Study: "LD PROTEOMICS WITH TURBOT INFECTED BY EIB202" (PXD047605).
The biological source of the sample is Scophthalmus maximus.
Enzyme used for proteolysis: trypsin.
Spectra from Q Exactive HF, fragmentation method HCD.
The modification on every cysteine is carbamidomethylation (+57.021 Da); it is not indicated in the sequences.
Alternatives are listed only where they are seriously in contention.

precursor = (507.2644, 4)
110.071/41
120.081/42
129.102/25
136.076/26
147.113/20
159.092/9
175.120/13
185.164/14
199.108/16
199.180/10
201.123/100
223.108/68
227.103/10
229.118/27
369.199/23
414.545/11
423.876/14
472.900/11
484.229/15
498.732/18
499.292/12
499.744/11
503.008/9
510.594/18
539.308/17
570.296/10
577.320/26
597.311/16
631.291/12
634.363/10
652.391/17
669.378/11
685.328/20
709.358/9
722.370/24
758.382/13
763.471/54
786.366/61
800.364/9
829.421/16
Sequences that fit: {"PESNFNALHNHLLQHVR": 0.90}
Mods: none
Calculated monoisotopic mass: 2025.0293 Da
Intensity explained: 24%
Cleavages seen: 7 of 16
Specificity: one end was not made by the enzyme
Order not shown by the fragments: P1-E2, S3-N6, A7-L8, H9-H11, Q14-V16
Peak assignments: imm. H (110.071); imm. F (120.081); y1 (175.120); a2 (199.108); b2 (227.103); p-NH3⁴⁺ (503.008); y4 (539.308); y9²⁺ (577.320); b11²⁺ (631.291); y5 (652.391); y11²⁺ (669.378)